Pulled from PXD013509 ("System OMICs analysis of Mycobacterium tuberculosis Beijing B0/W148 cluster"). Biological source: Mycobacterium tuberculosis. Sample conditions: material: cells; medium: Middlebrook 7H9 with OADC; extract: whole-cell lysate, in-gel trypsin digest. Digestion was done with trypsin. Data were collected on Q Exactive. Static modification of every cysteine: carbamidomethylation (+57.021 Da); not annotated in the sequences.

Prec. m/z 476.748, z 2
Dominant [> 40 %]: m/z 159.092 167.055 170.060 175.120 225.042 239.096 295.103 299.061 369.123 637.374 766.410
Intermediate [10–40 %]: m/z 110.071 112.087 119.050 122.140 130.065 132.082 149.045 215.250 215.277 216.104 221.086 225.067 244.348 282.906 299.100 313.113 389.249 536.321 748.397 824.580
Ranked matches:
1. WETFLTR - almost certain
Modifications: none
Elemental formula: C45H65N11O12
Calculated mass: 951.4814 Da
Matched intensity: 29%
Bonds covered: 5 of 6
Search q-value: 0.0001
Measured neutral mass: 951.481 Da
What each peak is:
Imm-W: 159.092
y5: 637.374
y1: 175.120
y6: 766.410
y4: 536.321
y3: 389.249
y6-18: 748.397
Imm-R-17: 112.087